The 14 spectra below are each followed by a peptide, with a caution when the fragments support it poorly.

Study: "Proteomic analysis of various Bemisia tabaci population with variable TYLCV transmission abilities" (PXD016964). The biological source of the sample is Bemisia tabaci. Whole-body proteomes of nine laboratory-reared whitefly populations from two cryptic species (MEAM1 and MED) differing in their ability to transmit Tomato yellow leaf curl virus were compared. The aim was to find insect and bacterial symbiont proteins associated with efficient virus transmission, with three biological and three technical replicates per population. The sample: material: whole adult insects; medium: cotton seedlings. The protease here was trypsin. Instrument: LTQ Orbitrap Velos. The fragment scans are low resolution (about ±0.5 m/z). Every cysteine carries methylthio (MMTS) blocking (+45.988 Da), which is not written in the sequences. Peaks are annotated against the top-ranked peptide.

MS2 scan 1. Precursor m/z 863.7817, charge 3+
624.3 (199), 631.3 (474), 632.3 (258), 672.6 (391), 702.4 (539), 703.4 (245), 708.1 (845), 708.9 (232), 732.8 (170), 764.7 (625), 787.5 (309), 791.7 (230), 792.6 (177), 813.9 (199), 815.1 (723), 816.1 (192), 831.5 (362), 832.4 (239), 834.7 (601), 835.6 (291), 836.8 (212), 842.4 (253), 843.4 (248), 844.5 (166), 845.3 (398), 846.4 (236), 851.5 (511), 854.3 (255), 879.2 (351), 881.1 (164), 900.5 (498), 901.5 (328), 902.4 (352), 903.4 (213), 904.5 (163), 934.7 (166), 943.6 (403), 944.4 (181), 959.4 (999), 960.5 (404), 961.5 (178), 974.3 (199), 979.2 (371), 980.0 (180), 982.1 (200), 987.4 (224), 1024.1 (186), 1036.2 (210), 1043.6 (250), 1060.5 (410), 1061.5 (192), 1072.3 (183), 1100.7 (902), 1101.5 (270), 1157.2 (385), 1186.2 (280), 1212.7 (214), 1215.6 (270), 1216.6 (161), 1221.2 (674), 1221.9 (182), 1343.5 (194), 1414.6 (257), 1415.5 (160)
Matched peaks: no ion series assigned
Ranked matches: none found

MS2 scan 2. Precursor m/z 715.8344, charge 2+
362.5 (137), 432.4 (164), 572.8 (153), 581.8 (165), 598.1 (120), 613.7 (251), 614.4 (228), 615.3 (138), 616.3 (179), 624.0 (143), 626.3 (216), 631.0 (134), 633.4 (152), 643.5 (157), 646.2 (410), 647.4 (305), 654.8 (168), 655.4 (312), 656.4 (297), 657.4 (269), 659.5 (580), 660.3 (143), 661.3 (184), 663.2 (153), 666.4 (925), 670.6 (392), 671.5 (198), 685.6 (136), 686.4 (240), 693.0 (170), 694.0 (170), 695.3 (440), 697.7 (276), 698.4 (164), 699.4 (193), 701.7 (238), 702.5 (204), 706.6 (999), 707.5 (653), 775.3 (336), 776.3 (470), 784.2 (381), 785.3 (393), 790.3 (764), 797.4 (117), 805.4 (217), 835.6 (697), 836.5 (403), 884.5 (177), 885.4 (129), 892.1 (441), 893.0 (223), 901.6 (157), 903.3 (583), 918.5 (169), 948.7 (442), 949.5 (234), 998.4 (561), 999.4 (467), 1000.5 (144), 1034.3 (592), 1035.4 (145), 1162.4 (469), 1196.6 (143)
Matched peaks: no ion series assigned
Ranked matches: no peptide assigned

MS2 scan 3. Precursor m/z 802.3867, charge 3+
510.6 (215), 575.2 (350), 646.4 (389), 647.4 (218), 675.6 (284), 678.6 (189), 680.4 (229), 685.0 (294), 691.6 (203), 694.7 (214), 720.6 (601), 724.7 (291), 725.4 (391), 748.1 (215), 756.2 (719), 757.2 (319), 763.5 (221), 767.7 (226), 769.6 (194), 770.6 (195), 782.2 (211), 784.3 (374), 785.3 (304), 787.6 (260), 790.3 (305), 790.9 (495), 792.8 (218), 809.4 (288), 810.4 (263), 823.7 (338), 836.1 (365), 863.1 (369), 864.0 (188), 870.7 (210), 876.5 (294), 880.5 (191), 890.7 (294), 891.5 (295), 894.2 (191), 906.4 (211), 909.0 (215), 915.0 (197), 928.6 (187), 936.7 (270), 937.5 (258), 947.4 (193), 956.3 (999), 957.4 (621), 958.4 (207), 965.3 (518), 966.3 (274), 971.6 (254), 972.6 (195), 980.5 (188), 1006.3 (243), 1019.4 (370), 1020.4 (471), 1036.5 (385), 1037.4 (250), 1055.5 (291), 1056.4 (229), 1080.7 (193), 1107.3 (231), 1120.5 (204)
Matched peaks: no ion series assigned
Ranked matches: unassigned

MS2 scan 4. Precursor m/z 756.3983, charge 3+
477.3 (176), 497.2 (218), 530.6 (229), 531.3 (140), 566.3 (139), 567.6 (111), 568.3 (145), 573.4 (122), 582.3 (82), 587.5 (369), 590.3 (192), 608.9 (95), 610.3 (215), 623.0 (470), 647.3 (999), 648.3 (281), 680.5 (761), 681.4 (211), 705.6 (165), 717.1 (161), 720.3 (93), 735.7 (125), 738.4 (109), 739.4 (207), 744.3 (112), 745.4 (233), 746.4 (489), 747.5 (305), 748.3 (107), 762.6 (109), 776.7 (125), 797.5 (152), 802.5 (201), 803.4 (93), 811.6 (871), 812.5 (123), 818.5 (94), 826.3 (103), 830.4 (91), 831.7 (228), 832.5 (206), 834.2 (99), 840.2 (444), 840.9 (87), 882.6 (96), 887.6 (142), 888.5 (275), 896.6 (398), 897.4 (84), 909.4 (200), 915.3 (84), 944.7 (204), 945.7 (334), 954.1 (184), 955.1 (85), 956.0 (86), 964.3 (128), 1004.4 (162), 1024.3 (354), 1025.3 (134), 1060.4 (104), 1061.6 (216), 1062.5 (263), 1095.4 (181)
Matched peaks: no ion series assigned
Ranked matches: none found

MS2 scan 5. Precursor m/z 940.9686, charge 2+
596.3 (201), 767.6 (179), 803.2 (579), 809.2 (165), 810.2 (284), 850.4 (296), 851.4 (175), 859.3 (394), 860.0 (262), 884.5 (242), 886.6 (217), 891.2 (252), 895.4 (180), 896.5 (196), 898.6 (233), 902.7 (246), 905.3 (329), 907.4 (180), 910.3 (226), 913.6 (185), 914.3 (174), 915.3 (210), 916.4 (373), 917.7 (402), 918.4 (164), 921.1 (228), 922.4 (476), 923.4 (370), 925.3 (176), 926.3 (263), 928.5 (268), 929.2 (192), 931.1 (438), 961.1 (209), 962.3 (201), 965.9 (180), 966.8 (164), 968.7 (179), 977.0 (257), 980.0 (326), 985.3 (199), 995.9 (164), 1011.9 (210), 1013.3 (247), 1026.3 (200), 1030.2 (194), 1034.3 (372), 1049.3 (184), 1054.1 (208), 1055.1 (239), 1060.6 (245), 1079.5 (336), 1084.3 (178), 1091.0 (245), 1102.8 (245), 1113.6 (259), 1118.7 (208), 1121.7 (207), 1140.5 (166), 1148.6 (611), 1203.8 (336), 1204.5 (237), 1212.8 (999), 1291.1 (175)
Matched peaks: no ion series assigned
Ranked matches: unknown

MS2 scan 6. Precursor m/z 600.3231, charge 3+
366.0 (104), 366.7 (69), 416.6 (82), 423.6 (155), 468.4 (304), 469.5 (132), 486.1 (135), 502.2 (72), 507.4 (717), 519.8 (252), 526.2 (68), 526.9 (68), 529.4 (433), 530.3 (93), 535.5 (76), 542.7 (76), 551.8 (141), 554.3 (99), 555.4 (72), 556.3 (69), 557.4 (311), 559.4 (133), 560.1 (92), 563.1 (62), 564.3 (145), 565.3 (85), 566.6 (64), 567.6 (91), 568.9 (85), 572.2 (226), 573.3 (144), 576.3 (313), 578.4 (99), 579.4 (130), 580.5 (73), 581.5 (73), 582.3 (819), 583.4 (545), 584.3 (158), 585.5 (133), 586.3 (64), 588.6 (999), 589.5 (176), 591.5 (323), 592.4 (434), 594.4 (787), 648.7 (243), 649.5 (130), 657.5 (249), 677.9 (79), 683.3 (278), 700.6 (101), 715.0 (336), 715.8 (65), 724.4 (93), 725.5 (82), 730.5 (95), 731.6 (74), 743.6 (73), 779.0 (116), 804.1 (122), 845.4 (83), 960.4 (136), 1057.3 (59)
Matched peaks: 423.6 (y7^2); 486.1 (b4); 519.8 (y13^3); 526.2 (b9-H2O^2); 529.4 (y4 or y9^2); 535.5 (b9^2); 557.4 (y14^3); 594.4 (prec-H2O^3); 657.5 (y11^2); 683.3 (b12-H2O^2); 715.0 (y12^2); 724.4 (b6-H2O); 730.5 (y6); 779.0 (y13^2); 804.1 (b14-H2O^2); 845.4 (y7); 960.4 (y8); 1057.3 (y9)
Ranked matches:
  ELKDQKPDDSNLIKR 0.85
Modified residues: none | Molecular formula: C76H131N23O27 | Calculated monoisotopic mass: 1797.9585 Da | Cleavages seen: 8 of 14 | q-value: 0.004 | Residues the ladder does not order: Q5-K6, S10-R15

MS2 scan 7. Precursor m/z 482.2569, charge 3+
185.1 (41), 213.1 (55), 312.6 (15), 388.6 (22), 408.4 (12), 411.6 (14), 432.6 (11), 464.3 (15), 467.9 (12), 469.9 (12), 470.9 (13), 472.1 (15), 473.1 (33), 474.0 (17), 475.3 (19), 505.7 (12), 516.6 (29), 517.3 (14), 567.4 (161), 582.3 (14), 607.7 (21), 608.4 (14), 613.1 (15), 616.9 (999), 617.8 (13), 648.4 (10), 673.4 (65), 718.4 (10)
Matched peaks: 185.1 (a2); 213.1 (b2); 388.6 (y5^2); 516.6 (y8^2); 567.4 (y9^2); 607.7 (y10-H2O^2); 616.9 (y10^2); 673.4 (y11^2)
Ranked matches:
  VLVTAADEEWRR 0.95
Modified residues: none | Molecular formula: C63H101N19O20 | Calculated monoisotopic mass: 1443.7470 Da | Cleavages seen: 5 of 11 | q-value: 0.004 | Residues the ladder does not order: A5-D7, E8-R12

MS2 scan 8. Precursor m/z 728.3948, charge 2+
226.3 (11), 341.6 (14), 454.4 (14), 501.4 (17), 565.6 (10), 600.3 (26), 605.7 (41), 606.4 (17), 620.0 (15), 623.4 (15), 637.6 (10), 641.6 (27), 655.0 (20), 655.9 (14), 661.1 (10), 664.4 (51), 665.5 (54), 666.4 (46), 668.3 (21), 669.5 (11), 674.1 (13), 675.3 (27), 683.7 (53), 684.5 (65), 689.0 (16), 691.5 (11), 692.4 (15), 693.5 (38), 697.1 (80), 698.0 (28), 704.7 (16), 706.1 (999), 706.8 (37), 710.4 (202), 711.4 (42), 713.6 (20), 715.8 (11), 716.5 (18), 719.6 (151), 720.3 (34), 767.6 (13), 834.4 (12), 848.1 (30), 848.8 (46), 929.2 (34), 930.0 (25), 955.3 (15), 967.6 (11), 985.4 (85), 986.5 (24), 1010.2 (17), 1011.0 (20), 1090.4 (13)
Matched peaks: no ion series assigned
Ranked matches: unidentified

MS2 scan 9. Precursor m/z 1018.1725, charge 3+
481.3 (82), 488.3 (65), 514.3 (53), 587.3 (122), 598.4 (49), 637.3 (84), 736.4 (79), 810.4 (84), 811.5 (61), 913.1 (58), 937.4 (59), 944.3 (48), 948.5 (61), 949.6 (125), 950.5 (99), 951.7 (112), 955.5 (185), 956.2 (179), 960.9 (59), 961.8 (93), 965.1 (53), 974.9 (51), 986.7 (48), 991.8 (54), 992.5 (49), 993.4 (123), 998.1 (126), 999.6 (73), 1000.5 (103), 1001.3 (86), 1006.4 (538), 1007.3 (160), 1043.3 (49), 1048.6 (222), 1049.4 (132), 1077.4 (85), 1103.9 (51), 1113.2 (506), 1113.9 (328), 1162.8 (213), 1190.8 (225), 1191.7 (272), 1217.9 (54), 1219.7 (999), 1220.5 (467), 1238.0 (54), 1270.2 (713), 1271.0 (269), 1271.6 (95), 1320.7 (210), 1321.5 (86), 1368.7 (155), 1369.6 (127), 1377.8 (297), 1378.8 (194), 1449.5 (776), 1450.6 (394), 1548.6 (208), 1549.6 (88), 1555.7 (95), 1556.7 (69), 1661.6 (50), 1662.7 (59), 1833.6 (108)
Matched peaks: 514.3 (b5); 587.3 (a6); 598.4 (b6-NH3); 637.3 (y12^2); 810.4 (b9-H2O); 937.4 (y9); 955.5 (y17-H2O^2 or y27-H2O^3); 961.8 (y27^3); 1048.6 (y19^2); 1103.9 (y20-H2O^2); 1113.2 (y20^2); 1162.8 (y21^2); 1219.7 (y23^2); 1270.2 (y24^2); 1320.7 (y25^2); 1368.7 (y13-H2O or y26-H2O^2); 1377.8 (y26^2)
Ranked matches:
  GLQNTTGGVEPALEWILAHQTEMTPSGSK 0.90
Modified residues: none | Molecular formula: C132H210N36O45S | Calculated monoisotopic mass: 3051.4971 Da | Cleavages seen: 10 of 28 | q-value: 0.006 | Residues the ladder does not order: G1-L2, P11-L17, A18-Q20, T21-K29

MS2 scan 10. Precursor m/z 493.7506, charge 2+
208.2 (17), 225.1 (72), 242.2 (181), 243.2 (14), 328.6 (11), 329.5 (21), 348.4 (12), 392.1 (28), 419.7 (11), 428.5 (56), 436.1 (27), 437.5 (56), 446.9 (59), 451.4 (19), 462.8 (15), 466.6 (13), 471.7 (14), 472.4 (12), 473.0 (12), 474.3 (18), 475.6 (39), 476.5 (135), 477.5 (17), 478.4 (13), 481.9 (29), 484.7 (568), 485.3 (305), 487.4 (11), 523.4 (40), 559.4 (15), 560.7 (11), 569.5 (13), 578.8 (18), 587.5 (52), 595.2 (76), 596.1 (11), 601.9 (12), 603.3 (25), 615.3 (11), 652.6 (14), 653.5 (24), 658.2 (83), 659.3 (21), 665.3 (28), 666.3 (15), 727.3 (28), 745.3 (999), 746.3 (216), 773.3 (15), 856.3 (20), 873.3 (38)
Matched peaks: 225.1 (b2-NH3); 242.2 (b2); 484.7 (prec-H2O^2); 658.2 (y5); 659.3 (y5+i); 727.3 (y6-H2O); 745.3 (y6); 746.3 (y6+i); 856.3 (y7-NH3); 873.3 (y7)
Ranked matches:
  IQSYFNSK 0.65

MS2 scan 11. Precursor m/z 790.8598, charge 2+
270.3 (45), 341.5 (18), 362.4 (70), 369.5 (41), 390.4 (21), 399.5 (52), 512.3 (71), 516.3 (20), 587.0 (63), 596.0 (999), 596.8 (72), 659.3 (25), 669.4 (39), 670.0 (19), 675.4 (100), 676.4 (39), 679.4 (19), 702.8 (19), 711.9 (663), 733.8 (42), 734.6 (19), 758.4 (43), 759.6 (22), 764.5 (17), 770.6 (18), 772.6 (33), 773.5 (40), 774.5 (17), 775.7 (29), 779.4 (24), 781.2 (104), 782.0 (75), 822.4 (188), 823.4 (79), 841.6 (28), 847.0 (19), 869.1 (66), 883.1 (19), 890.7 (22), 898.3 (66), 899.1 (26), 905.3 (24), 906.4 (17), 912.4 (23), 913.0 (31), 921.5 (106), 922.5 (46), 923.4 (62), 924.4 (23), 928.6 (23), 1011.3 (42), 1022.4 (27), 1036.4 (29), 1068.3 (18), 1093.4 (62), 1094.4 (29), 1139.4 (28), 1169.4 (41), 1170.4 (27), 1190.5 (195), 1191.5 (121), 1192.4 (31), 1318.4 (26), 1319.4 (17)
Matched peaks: 711.9 (y11^2); 781.2 (b7-NH3); 782.0 (prec-H2O^2); 898.3 (y7); 1011.3 (y8); 1139.4 (y9)
Ranked matches:
  SAPWQLDEDFMNK 0.25

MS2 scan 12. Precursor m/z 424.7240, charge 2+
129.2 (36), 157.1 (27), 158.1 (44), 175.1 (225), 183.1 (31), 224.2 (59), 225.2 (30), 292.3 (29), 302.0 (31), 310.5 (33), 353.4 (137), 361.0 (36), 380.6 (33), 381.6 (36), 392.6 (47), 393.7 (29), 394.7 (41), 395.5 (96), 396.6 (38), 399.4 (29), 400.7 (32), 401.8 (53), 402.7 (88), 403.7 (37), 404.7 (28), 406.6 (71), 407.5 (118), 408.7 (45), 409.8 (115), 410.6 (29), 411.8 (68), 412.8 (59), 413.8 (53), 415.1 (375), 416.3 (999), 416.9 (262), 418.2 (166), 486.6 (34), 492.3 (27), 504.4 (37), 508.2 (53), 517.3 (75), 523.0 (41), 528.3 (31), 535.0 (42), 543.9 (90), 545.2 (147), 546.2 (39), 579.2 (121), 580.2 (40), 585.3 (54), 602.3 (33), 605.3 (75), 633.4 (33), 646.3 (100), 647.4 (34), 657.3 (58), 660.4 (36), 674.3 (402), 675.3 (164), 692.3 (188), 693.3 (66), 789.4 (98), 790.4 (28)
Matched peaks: no ion series assigned
Ranked matches: unknown

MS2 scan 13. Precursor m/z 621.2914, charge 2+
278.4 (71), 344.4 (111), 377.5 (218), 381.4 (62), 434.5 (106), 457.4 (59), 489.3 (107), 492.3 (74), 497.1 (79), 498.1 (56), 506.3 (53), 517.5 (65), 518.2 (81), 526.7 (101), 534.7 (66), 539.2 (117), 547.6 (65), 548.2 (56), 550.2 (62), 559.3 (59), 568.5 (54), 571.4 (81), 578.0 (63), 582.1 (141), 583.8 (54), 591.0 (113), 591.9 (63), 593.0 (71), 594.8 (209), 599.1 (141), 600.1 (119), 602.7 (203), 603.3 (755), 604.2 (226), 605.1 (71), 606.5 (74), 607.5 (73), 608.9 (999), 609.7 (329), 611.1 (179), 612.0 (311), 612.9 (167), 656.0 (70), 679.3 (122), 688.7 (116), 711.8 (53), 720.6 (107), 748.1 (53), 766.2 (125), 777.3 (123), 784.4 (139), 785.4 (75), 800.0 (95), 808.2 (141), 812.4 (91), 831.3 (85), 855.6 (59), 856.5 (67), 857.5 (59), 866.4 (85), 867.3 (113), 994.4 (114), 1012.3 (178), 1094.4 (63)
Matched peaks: no ion series assigned
Ranked matches: no reliable match

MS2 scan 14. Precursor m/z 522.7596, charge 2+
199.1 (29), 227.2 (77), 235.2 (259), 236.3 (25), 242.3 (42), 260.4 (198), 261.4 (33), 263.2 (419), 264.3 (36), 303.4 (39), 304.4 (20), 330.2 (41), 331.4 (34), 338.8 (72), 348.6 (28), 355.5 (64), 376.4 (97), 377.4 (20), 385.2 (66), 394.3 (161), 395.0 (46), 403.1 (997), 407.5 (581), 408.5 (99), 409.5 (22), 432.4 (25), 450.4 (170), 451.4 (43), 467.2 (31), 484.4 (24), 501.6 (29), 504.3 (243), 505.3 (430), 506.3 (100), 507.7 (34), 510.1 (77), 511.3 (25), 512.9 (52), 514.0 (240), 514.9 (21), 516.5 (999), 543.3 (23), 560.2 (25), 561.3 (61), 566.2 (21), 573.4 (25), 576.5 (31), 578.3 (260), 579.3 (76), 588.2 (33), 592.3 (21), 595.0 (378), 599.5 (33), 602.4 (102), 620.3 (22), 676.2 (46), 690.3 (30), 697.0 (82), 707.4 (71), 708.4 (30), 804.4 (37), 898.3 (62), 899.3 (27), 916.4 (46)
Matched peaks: 403.1 (y6^2); 450.4 (y3); 451.4 (y3+i); 467.2 (b4); 514.0 (prec-H2O^2); 561.3 (y4-NH3); 578.3 (y4); 579.3 (y4+i); 595.0 (b5); 690.3 (y5-NH3); 707.4 (y5); 708.4 (y5+i); 804.4 (y6); 898.3 (b7); 899.3 (b7+i); 916.4 (y7-NH3)
Ranked matches:
  [Gln->pyro-Glu]-QEPEQFRK 0.90
Modified residues: cyclisation to pyroglutamate on the N-terminus | Molecular formula: C46H69N13O15 | Calculated monoisotopic mass: 1043.5036 Da | Cleavages seen: 5 of 7 | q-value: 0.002 | Residues the ladder does not order: Q1-E2, F6-R7